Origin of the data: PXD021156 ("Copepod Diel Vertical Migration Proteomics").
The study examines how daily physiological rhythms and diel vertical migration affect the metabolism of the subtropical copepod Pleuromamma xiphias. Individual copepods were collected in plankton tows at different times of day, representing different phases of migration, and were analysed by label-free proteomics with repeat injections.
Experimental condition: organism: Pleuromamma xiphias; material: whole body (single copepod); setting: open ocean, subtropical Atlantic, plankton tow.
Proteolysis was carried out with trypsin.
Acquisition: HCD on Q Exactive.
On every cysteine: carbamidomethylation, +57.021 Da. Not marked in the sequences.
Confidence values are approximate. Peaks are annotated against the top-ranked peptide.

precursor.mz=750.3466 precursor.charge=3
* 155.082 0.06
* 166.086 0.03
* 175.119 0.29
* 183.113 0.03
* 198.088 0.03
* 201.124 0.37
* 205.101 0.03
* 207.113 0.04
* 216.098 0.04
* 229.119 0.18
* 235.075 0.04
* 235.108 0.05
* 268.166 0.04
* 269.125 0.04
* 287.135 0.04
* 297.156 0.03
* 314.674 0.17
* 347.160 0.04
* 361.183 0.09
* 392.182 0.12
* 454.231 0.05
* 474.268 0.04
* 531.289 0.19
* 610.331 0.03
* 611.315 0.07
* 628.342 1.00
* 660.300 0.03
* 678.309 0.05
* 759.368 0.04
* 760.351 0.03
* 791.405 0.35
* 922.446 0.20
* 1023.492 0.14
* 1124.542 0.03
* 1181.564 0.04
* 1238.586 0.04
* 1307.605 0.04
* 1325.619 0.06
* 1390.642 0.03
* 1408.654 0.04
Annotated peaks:
175.12,y(1) +R
361.18,y(3) +AD
474.27,y(4) +I
531.29,y(5) +G
628.34,y(6) +P
314.67,y(6)(2+)
791.41,y(7) +Y
922.45,y(8) +M
1023.49,y(9) +T
1124.54,y(10) +T
1181.56,y(11) +G
1238.59,y(12) +G
1325.62,y(13) +S
229.12,b(2) +DL
392.18,b(3) +Y
678.31,b(6) +ANT
610.33,y(6)-H2O
611.32,y(6)-NH3
1307.61,y(13)-H2O
1408.65,y(14)-CH4SO
660.30,b(6)-H2O
759.37,b(7)-H2O
760.35,b(7)-NH3
201.12,a(2)
155.08,int PG
198.09,int NT-H2O
207.11,int YA-CO
216.10,int NT
235.08,int M[Oxidation]S
235.11,int YA
268.17,int PGI
269.13,int ANT-H2O
287.14,int ANT
454.23,int PGIAD
Proposed sequence: DLYANTVM[Oxidation]SGGTTMYPGIADR [0.99]
Molecular formula: C95H149N25O34S2 | Intensity explained: 96% | Cleavages seen: 15 of 20 | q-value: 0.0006 | Neutral mass: 2248.018 Da | Stretches of unproven order: D1-L2, A4-T6, V7-M8, A19-D20